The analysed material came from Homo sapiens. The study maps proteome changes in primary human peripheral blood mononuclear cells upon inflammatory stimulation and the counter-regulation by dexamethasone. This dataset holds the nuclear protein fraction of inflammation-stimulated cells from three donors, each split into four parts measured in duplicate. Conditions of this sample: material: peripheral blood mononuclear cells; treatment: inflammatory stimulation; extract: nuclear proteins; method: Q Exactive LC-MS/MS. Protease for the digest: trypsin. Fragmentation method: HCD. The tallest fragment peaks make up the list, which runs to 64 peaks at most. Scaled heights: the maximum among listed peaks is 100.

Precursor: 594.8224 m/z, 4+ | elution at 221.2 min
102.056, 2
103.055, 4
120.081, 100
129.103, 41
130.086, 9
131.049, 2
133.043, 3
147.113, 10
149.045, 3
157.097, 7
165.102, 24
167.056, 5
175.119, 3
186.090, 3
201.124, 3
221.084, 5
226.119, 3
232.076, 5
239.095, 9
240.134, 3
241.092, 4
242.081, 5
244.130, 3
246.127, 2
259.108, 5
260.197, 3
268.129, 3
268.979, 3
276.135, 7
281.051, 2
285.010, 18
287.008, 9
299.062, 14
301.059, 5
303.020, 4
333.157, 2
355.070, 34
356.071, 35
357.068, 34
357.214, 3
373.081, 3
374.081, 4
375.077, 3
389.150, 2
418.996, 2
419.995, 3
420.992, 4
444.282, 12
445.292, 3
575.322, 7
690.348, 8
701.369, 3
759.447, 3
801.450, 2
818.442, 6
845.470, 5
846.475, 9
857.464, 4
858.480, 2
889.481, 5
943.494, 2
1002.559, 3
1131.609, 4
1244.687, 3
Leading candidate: FQGVAC[Carbamidomethyl]LDKLIELAKDMPSLK
Chance of being right: 99%
PTMs: carbamidomethylation on C6
Molecular formula: C106H178N26O31S2
Calculated mass: 2375.2593 Da
Precursor error: +0.5 ppm
Explained intensity: 44%
Backbone bonds with an ion: 12 of 20
Protein: Myeloid cell nuclear differentiation antigen (MNDA, P41218)
Organism: Homo sapiens
Neutral mass: 2375.260 Da
Annotated peaks: 102.06 imm. E, 120.08 imm. F, 129.10 y1-H2O, 130.09 y1-NH3, 133.04 imm. C(cam), 147.11 y1, 259.11 b2-NH3, 260.20 y2, 276.14 b2, 333.16 b3, 357.21 int LDK, 389.15 int C[Carbamidomethyl]LD, 444.28 y4, 575.32 y5, 690.35 y6, 818.44 y7, 889.48 y8, 1002.56 y9, 1131.61 y10, 1244.69 y11